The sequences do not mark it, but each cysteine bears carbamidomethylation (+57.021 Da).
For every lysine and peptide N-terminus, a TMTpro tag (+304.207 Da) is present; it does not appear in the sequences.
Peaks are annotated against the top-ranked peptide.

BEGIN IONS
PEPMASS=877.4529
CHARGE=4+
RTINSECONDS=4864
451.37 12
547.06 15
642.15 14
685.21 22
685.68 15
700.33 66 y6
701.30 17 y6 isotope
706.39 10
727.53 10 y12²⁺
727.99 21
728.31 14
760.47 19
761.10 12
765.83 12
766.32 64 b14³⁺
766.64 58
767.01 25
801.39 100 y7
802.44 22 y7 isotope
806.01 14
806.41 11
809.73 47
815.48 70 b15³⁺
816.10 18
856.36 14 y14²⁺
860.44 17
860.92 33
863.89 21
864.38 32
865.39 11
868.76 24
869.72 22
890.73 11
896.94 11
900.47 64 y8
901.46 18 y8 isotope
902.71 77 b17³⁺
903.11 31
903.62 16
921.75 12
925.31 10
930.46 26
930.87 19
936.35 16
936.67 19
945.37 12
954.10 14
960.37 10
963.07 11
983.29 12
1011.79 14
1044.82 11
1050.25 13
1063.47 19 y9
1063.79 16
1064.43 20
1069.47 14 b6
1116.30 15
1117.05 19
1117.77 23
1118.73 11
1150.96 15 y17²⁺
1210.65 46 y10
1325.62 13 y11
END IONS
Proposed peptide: WETSFNHKGTQEQDFYVTPETVVR (almost certain, 99%)
Modifications: only the fixed ones
Formula: C146[13C]14H238N36[15N]4O48
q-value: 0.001

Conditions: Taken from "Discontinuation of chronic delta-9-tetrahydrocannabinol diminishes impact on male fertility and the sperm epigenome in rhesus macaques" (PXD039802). Sample: Macaca mulatta. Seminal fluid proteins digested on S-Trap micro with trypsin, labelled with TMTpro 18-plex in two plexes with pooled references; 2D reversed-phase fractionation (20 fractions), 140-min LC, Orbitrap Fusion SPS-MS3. The digesting enzyme was trypsin. The instrument in this experiment was Orbitrap Fusion. Low-resolution MS/MS; allow 0.5 m/z on fragment masses.